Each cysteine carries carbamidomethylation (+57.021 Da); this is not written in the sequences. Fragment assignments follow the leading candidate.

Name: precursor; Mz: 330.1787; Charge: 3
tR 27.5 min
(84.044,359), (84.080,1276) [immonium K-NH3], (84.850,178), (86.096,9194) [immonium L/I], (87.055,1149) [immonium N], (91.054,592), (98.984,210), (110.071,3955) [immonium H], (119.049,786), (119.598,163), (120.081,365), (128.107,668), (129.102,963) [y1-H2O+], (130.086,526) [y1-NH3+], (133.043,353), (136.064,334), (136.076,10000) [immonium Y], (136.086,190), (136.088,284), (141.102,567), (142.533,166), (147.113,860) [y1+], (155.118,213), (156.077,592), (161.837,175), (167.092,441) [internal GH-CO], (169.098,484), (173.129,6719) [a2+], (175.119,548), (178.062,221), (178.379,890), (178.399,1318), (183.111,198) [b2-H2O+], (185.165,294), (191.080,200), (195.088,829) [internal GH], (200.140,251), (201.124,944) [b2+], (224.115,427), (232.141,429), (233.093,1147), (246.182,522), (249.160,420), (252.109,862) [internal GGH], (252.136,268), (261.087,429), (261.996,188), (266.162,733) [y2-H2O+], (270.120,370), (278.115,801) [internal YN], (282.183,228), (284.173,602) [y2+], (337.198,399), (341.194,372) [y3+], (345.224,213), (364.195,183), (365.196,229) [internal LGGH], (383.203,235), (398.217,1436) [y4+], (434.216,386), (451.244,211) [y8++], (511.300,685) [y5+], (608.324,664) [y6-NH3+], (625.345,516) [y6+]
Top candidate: SLYNLGGHK
How sure: 99%
Competing matches: none
PTMs: none | Mass error: +0.5 ppm | Explained intensity: 73% | Protein's organism: Homo sapiens | Observed mass: 987.514 Da

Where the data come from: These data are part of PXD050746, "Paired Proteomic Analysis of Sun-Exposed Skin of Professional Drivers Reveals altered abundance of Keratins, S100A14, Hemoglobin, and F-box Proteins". Organism: Homo sapiens. Facial skin collected by microdermabrasion-like sampling; bead-vortex lysis, RapiGest extraction, reduction, alkylation, trypsin digestion, desalting; nanoLC-MS/MS data-dependent acquisition on Orbitrap Fusion Lumos, label-free XIC quantitation in PatternLab V. Protein cleavage by trypsin. Fragment spectra were generated by HCD and measured on Orbitrap Fusion Lumos.